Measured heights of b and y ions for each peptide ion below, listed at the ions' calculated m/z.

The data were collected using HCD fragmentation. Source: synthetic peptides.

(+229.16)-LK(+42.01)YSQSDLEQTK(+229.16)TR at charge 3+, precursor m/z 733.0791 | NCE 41
175.1190,0.360 (y1);
257.1835,0.070 (b2²⁺);
276.1666,0.110 (y2);
317.2159,0.020 (y3²⁺);
343.2543,0.590 (b1);
367.7397,0.050 (y4²⁺);
382.2312,0.080 (b4²⁺);
431.7690,0.180 (y5²⁺);
489.7765,0.020 (b6²⁺);
496.2903,0.040 (y6²⁺);
513.3598,1.000 (b2);
552.8323,0.400 (y7²⁺);
610.3458,0.030 (y8²⁺);
633.4245,0.050 (y3);
653.8618,0.020 (y9²⁺);
676.4232,0.440 (b3);
734.4722,0.080 (y4);
761.4072,0.040 (y11²⁺);
763.4551,0.210 (b4);
842.9388,0.040 (y12²⁺);
862.5308,0.110 (y5);
891.5137,0.090 (b5);
927.9916,0.050 (y13²⁺);
978.5458,0.040 (b6);
991.5734,0.100 (y6);
1012.0593,0.030 (b13²⁺);
1093.5728,0.300 (b7);
1104.6575,0.160 (y7);
1206.6567,0.030 (b8);
1219.6843,0.040 (y8);
1306.7164,0.080 (y9);
1335.6993,0.040 (b9);
1434.7750,0.020 (y10);
1521.8070,0.060 (y11)

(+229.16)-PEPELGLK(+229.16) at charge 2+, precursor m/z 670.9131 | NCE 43
327.2230,0.070 (b1);
376.2757,0.800 (y1);
456.2656,1.000 (b2);
489.3598,0.270 (y2);
546.3813,0.520 (y3);
553.3184,0.120 (b3);
659.4653,0.360 (y4);
682.3609,0.440 (b4);
788.5079,0.080 (y5);
795.4450,0.140 (b5);
852.4664,0.170 (b6);
885.5607,0.510 (y6)

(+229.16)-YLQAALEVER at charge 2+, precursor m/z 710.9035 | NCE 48
175.1190,1.000 (y1);
304.1616,0.090 (y2);
393.2336,0.610 (b1);
403.2299,0.260 (y3);
506.3176,0.380 (b2);
532.2725,0.060 (y4);
634.3762,0.570 (b3);
645.3566,0.070 (y5);
705.4133,0.540 (b4);
776.4504,0.430 (b5);
787.4308,0.060 (y7);
889.5345,0.070 (b6);
915.4894,0.050 (y8);
1018.5771,0.060 (b7);
1028.5735,0.050 (y9)

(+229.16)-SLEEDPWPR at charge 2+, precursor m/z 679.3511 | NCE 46
175.1190,0.495 (y1);
272.1717,0.677 (y2);
317.2022,0.516 (b1);
430.2863,0.237 (b2);
458.2510,0.108 (y3);
555.3038,1.000 (y4);
559.3289,0.376 (b3);
688.3715,0.183 (b4);
803.3984,0.355 (b5)

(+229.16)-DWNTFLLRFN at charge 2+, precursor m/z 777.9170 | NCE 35
133.0608,0.100 (y1);
280.1292,0.200 (y2);
345.1971,1.000 (b1);
436.2303,0.100 (y3);
531.2765,0.150 (b2);
549.3143,0.100 (y4);
638.3560,0.850 (b8²⁺);
645.3194,0.300 (b3);
662.3984,0.050 (y5);
711.8902,0.250 (b9²⁺);
746.3671,0.450 (b4);
809.4669,0.100 (y6);
893.4355,0.650 (b5);
910.5145,0.100 (y7);
1006.5195,0.550 (b6);
1024.5575,0.150 (y8);
1119.6036,0.200 (b7);
1210.6367,0.450 (y9)

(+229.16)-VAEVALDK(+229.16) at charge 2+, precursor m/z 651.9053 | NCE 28
329.2386,0.550 (b1);
376.2757,1.000 (y1);
400.2757,0.200 (b2);
491.3027,0.140 (y2);
529.3184,0.310 (b3);
604.3867,0.100 (y3);
628.3867,0.140 (b4);
675.4238,0.130 (y4);
699.4238,0.080 (b5);
774.4922,0.080 (y5);
812.5079,0.040 (b6);
903.5349,0.050 (y6);
927.5349,0.170 (b7);
974.5720,0.120 (y7)

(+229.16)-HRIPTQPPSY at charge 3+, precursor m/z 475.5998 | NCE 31
182.0812,0.200 (y1);
262.1688,0.020 (b2²⁺);
318.7108,0.010 (b3²⁺);
366.1660,0.030 (y3);
367.2291,0.010 (b1);
417.7610,0.100 (b5²⁺);
463.2187,0.080 (y4);
481.7903,1.000 (b6²⁺);
523.3303,0.010 (b2);
530.3167,0.160 (b7²⁺);
578.8431,0.080 (b8²⁺);
622.3591,0.320 (b9²⁺);
636.4143,0.010 (b3);
834.5147,0.020 (b5);
962.5733,0.090 (b6)

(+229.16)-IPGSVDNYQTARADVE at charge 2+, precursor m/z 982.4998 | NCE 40
148.0604,0.020 (y1);
247.1288,0.030 (y2);
343.2543,1.000 (b1);
440.3070,0.020 (b2);
497.3285,0.030 (b3);
584.3605,0.080 (b4);
589.2940,0.060 (y5);
660.3311,0.080 (y6);
683.4290,0.040 (b5);
734.3392,0.030 (y13²⁺);
761.3788,0.070 (y7);
798.4559,0.090 (b6);
859.4390,0.030 (b14²⁺);
889.4374,0.040 (y8);
912.4988,0.080 (b7);
1052.5007,0.060 (y9);
1075.5621,0.030 (b8);
1166.5437,0.320 (y10);
1203.6207,0.020 (b9);
1281.5706,0.050 (y11);
1304.6685,0.010 (b10);
1380.6390,0.010 (y12);
1524.6925,0.020 (y14);
1621.7452,0.110 (y15)

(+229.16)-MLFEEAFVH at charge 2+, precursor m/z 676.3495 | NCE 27
156.0768,1.000 (y1);
255.1452,0.240 (y2);
361.2107,0.040 (b1);
402.2136,0.060 (y3);
473.2507,0.030 (y4);
474.2948,0.040 (b2);
621.3632,0.030 (b3);
750.4058,0.080 (b4);
879.4484,0.130 (b5);
950.4855,0.320 (b6);
1097.5538,0.410 (b7);
1196.6223,0.510 (b8)

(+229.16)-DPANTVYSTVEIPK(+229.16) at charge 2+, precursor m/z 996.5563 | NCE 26
345.1971,0.350 (b1);
376.2757,0.040 (y1);
473.3285,1.000 (y2);
513.2870,0.030 (b3);
586.4125,0.160 (y3);
627.3300,0.050 (b4);
715.4551,0.100 (y4);
728.3776,0.050 (b5);
814.5236,0.040 (y5);
824.4614,0.060 (y13²⁺);
827.4460,0.120 (b6);
990.5094,0.080 (b7);
1002.6033,0.060 (y7);
1077.5414,0.030 (b8);
1165.6666,0.070 (y8);
1178.5891,0.020 (b9);
1264.7350,0.020 (y9);
1277.6575,0.020 (b10);
1406.7001,0.070 (b11);
1519.7842,0.090 (b12);
1647.9155,0.020 (y13)

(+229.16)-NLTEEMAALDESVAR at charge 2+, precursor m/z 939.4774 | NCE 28
175.1190,0.364 (y1);
246.1561,0.068 (y2);
344.2131,0.636 (b1);
345.2245,0.091 (y3);
432.2565,0.341 (y4);
457.2972,0.364 (b2);
558.3448,0.250 (b3);
561.2991,1.000 (y5);
676.3260,0.114 (y6);
687.3875,0.250 (b4);
789.4101,0.114 (y7);
816.4301,0.455 (b5);
860.4472,0.136 (y8);
931.4843,0.523 (y9);
947.4705,0.295 (b6);
1018.5077,0.318 (b7);
1062.5248,0.250 (y10);
1089.5448,0.341 (b8);
1191.5674,0.205 (y11);
1202.6288,0.091 (b9);
1317.6558,0.295 (b10);
1320.6100,0.205 (y12);
1421.6577,0.341 (y13);
1446.6984,0.091 (b11);
1533.7303,0.045 (b12);
1534.7417,0.205 (y14);
1703.8359,0.091 (b14)

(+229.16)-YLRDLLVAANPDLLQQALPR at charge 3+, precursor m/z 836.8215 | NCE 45
175.1190,0.378 (y1);
272.1717,0.567 (y2);
331.7130,0.111 (b3²⁺);
385.2558,0.122 (y3);
389.2265,1.000 (b4²⁺);
393.2336,0.300 (b1);
413.2507,0.022 (y7²⁺);
445.7685,0.300 (b5²⁺);
456.2929,0.233 (y4);
502.3105,0.600 (b6²⁺);
506.3176,0.222 (b2);
551.8447,0.556 (b7²⁺);
584.3515,0.256 (y5);
587.3633,0.489 (b8²⁺);
622.8818,0.244 (b9²⁺);
662.4187,0.067 (b3);
679.9033,0.344 (b10²⁺);
712.4100,0.344 (y6);
728.4297,0.044 (b11²⁺);
777.4457,0.256 (b4);
785.9432,0.311 (b12²⁺);
825.4941,0.378 (y7);
890.5297,0.133 (b5);
938.5782,0.722 (y8);
1003.6138,0.322 (b6);
1053.6051,0.233 (y9);
1102.6823,0.167 (b7);
1150.6578,0.478 (y10);
1173.7194,0.156 (b8);
1244.7565,0.111 (b9);
1264.7008,0.056 (y11);
1335.7379,0.067 (y12);
1358.7993,0.144 (b10);
1406.7750,0.056 (y13);
1570.8790,0.044 (b12)